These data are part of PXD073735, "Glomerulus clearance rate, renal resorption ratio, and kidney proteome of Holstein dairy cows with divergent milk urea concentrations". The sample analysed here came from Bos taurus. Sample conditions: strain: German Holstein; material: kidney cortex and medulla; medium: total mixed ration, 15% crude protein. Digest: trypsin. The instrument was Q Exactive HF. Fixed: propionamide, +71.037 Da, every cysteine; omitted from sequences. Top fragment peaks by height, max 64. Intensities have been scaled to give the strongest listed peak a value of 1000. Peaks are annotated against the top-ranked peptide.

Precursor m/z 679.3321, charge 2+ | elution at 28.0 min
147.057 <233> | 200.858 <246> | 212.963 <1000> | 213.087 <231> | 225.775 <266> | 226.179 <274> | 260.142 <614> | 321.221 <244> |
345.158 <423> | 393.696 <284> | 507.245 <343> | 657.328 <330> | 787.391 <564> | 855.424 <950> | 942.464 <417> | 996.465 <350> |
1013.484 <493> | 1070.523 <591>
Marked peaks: a1 147.06, a2 260.14, b3 345.16, y10(2+) 507.25, y6 657.33, y8 855.42, y9 942.46, y10-NH3 996.47, y10 1013.48, y11 1070.52
Best candidate: CLGASPTPGEAQR (prob. 90%)
Mods: only the fixed ones
Calculated monoisotopic mass: 1356.6456 Da
Matched intensity: 60%
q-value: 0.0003
Stretches of unproven order: C1-L2, P6-T7, P8-R13